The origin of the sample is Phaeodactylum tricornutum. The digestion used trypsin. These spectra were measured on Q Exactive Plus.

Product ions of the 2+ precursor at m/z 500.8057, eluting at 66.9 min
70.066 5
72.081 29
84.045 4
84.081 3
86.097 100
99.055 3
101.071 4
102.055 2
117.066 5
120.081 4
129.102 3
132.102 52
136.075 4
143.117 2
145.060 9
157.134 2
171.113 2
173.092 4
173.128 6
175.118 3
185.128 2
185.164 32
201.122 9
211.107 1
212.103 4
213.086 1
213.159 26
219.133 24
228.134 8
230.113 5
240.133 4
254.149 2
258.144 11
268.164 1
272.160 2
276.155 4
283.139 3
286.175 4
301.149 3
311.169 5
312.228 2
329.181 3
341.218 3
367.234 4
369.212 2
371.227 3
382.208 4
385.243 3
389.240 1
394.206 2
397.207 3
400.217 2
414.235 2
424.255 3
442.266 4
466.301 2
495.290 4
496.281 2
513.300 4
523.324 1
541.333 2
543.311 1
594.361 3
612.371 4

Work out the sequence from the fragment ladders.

Converting the precursor at m/z 500.8057 (2+) to neutral mass gives 999.597 Da.

y series, read from the C-terminus, beginning at water plus a proton (19.018):
y1 132.102: +113.084 = L/I
y2 219.133: +87.031 = S
y3 276.155: +57.022 = G
y4 389.240: +113.085 = L/I
Whole peptide (MH+) minus the last y ion: 611.36 = a gap of unknown composition

b-ion ladder, read starting at the N-terminus, from a single proton (1.007):
b2 213.159: +212.152 = a gap consistent with L/I + V
b3 312.228: +99.069 = V
b5 541.333: +229.105 = a gap consistent with Q + T
b6 612.371: +71.038 = A

From these steps alone: (212.152 Da)V(229.105 Da)ALGSL. Read L as L or I.

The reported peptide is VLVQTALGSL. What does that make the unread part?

Gap 212.152 -> VL (212.152)
Gap 229.105 -> QT (229.106)
Total: 999.596 Da calculated, 999.597 Da from the precursor.

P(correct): 0.99
Peak assignments: {"imm(V)": 72.081, "imm(Q-NH3)": 84.045, "imm(L/I)": 86.097, "imm(Q)": 101.071, "int(GS-CO)": 117.066, "y1": 132.102, "int(LG-CO)": 143.117, "int(GS)": 145.060, "int(AL-CO)": 157.134, "int(LG)": 171.113, "int(TA)": 173.092, "int(AL)": 185.128, "a2": 185.164, "y2-H2O": 201.122, "int(QT-H2O)": 212.103, "b2": 213.159, "y2": 219.133, "int(VQ)": 228.134, "int(QT)": 230.113, "y3-H2O": 258.144, "int(TAL-H2O)": 268.164, "y3": 276.155, "int(QTA-H2O)": 283.139, "int(TAL)": 286.175, "int(QTA)": 301.149, "int(VQT-H2O)": 311.169, "b3": 312.228, "int(VQT)": 329.181, "int(LVQ)": 341.218, "y4-H2O": 371.227, "y4": 389.240, "int(VQTA)": 400.217, "int(QTAL)": 414.235, "y5-H2O": 442.266, "b5-H2O": 523.324, "b5": 541.333, "y6-H2O": 543.311, "b6-H2O": 594.361, "b6": 612.371}